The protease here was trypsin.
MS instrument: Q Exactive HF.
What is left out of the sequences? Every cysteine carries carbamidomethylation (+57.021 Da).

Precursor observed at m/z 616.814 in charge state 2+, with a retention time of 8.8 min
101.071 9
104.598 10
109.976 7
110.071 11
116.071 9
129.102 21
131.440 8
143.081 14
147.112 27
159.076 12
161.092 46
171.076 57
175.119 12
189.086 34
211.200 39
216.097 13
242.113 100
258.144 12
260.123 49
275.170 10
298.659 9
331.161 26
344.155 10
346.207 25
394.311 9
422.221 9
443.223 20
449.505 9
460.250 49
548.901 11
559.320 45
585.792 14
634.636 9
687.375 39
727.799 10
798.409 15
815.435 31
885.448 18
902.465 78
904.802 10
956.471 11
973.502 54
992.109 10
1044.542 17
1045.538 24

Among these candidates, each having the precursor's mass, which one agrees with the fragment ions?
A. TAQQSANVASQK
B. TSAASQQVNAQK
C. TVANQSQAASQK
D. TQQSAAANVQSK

(B)
Matched b and y ions by option: 2 for A, 13 for B, 2 for C and 1 for D.

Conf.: very high
Assignments: [(242.113, "b3-H2O"), (902.465, "y8"), (171.076, "b2-H2O"), (973.502, "y9"), (460.250, "y4"), (260.123, "b3"), (161.092, "a2"), (559.320, "y5"), (687.375, "y6"), (189.086, "b2"), (815.435, "y7"), (147.112, "y1"), (331.161, "b4"), (346.207, "y3"), (129.102, "y1-H2O"), (443.223, "y4-NH3"), (885.448, "y8-NH3"), (1044.542, "y10"), (798.409, "y7-NH3"), (143.081, "internal AA"), (216.097, "internal SQ"), (258.144, "y2-NH3"), (159.076, "internal SA"), (956.471, "y9-NH3"), (275.170, "y2"), (344.155, "internal SQQ"), (101.071, "Q immonium")]